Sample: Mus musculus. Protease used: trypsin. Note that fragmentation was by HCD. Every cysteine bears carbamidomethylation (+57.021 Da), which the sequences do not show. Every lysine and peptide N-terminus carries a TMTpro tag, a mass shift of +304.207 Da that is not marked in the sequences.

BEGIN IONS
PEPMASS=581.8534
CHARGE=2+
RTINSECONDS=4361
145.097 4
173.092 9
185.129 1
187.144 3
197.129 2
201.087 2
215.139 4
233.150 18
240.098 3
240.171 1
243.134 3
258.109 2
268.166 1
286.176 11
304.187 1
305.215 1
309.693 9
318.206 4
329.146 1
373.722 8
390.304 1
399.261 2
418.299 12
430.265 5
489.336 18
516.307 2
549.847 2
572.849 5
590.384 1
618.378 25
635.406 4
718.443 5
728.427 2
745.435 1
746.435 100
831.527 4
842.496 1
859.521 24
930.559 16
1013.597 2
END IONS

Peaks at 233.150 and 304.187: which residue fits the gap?
For a gap of 71.037, the match is alanine (A), with residue mass 71.037.

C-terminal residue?
Leucine or isoleucine, L/I.

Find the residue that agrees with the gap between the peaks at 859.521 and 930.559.
Spacing 71.038 -> alanine (A), residue mass 71.037.

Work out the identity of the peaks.
y2 = 233.15, y3 = 304.19, b1 = 418.30, b2 = 489.34, b3 = 618.38, b4 = 746.44, b5 = 859.52, b6 = 930.56, y2-H2O = 215.14, y3-H2O = 286.18, y4-H2O = 399.26, b4-H2O = 728.43, b5-NH3 = 842.50, b7-H2O = 1013.60, a1 = 390.30, a3 = 590.38, a4 = 718.44, a5 = 831.53, precursor-H2O^2 = 572.85, int(AT-CO) = 145.10, int(AT) = 173.09, int(IA) = 185.13, int(AE) = 201.09, int(EQ-H2O) = 240.10, int(EQ) = 258.11, int(AEQ) = 329.15, intact tag = 305.22

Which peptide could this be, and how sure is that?
LAEQIATL
Posterior probability: 0.99

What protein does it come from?
Syntaxin-binding protein 1 (Stxbp1, O08599), residues 172 to 179.